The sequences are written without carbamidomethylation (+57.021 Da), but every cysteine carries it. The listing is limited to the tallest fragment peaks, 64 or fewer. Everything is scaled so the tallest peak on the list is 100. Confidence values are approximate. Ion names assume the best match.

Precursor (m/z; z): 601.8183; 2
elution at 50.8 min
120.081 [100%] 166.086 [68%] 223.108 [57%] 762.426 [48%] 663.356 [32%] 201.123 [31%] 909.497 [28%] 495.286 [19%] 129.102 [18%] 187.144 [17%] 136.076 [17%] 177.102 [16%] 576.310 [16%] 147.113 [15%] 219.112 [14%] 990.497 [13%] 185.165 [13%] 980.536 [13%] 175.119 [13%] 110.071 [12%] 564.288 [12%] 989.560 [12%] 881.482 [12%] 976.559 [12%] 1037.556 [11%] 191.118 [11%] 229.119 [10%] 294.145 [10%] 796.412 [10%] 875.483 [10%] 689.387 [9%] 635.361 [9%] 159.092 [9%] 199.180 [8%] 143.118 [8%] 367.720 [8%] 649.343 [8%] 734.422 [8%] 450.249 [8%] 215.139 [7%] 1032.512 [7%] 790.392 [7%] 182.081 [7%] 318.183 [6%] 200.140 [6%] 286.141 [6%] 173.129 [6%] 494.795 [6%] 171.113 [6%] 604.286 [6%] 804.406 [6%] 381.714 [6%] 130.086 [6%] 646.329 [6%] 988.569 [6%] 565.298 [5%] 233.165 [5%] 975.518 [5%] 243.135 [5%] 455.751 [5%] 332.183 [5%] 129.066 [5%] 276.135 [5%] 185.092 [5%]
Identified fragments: 166.086 y1 +F; 223.108 y2 +G; 294.145 y3 +A; 1032.512 y10; 171.113 b2 +IG; 450.249 b5 +AAH; 564.288 b6 +N; 663.356 b7 +V; 332.183 b7^2; 762.426 b8 +V; 381.714 b8^2; 909.497 b9 +F; 980.536 b10 +A; 1037.556 b11 +G; 276.135 y3-H2O; 646.329 b7-NH3; 143.118 a2; 635.361 a7; 129.066 int(GA); 191.118 int(FA-CO); 219.112 int(FA); 318.183 int(VFA); 110.071 immonium H; 120.081 immonium F
Hits:
1) IGAAHNVVFAGF: 0.99
Precursor mass error: -1.9 ppm
Intensity explained: 55%
Bonds covered: 8 of 11
Measured neutral mass: 1201.622 Da
Peptide ends: one end was not made by the enzyme
Order not fixed by the main ion series: I1-G2, A3-H5

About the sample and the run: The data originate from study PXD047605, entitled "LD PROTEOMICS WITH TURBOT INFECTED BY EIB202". Derived from Scophthalmus maximus. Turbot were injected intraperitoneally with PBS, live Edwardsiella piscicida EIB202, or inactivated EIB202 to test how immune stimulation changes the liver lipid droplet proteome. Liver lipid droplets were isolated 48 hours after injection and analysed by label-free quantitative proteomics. The sample: material: liver lipid droplets; time: 48 hours post-injection; treatment: PBS injection (control). The enzyme used for digestion was trypsin. Instrument and fragmentation method: Q Exactive HF, HCD.